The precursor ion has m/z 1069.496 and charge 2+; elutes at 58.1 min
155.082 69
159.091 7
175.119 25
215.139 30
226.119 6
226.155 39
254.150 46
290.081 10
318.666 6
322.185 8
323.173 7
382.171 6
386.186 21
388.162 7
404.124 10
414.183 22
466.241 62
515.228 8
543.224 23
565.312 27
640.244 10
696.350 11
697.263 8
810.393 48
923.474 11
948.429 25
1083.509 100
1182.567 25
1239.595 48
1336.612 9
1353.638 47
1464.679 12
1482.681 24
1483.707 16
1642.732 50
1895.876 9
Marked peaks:
* 175.119 = y1
* 322.185 = y2
* 466.241 = y4
* 565.312 = y5
* 696.350 = y6
* 810.393 = y7
* 923.474 = y8
* 1083.509 = y9
* 1182.567 = y10
* 1239.595 = y11
* 1353.638 = y12
* 1482.681 = y13
* 1642.732 = y14
* 1895.876 = y17
* 948.429 = y17 2+
* 1336.612 = y12-NH3
* 1464.679 = y13-H2O
* 215.139 = a2
* 155.082 = internal PG
* 254.150 = internal PGV
* 290.081 = internal C(+57.02)E
* 388.162 = internal C(+57.02)IN
* 404.124 = internal C(+57.02)EN
* 414.183 = internal PGVC(+57.02)
* 543.224 = internal PGVC(+57.02)E
Match: EIPGVC(+57.02)ENGVC(+57.02)INMVGSFR
Conf.: 0.99
Protein: Fibrillin-1 (FBN1, P35555)
Protein's organism: Homo sapiens
Precursor neutral mass: 2136.977 Da

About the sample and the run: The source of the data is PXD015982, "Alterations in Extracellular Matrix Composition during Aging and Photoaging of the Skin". The biological material was derived from Homo sapiens. Cryo-milled skin was extracted step-wise into a cellular fraction (NaCl/CHAPS), a soluble ECM fraction (chaotrope) and an insoluble ECM fraction (CNBr digest). Each fraction was digested by FASP with trypsin and analysed by nanoLC C18 120-min gradient on an LTQ Orbitrap Velos with top-20 CID. Conditions of this sample: material: skin, hip; extract: cellular fraction (NaCl/CHAPS). Cleavage enzyme: trypsin. Tandem mass spectra were obtained on LTQ Orbitrap Velos.